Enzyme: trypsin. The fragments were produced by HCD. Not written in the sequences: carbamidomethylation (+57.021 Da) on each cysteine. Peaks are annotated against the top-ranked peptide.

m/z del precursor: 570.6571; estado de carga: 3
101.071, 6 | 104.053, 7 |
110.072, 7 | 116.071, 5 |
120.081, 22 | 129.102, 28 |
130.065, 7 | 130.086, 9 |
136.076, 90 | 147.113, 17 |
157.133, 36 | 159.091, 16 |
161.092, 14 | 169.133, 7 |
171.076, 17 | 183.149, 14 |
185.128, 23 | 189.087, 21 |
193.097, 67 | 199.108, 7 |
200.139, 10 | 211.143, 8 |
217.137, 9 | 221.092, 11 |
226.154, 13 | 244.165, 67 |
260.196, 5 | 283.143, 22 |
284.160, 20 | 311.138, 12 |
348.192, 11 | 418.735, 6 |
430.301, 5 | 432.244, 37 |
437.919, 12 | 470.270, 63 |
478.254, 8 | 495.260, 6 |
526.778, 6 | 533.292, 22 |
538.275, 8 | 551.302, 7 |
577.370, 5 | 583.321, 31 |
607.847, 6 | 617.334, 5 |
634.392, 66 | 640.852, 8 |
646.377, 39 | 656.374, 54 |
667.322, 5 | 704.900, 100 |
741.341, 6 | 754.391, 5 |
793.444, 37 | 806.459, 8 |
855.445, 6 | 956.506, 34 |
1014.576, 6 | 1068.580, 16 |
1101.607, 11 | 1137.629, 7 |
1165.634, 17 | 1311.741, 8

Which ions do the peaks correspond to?
147.11: y1+ +K
244.17: y2+ +P
1014.58: y9+
1101.61: y10+ +S
551.30: y10++
607.85: y11++ +I
1311.74: y12+ +P
656.37: y12++
704.90: y13++ +P
470.27: y13+++
189.09: b2+ +TS
793.44: b8+
129.10: y1-H2O+
130.09: y1-NH3+
226.15: y2-H2O+
171.08: b2-H2O+
284.16: b3-H2O+
161.09: a2+
136.08: immonium Y

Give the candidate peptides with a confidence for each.
* TSLPPISPGRYSPIPK (almost certain, 99%)
Likely interfering peptide: ALYFITPTSK, 2+, precursor 570.82. Ions: b2+ 185.13, b3+ 348.19, y4+ 432.24, b4+ 495.26, y5+ 533.29, y6+ 646.38, y8+ 956.51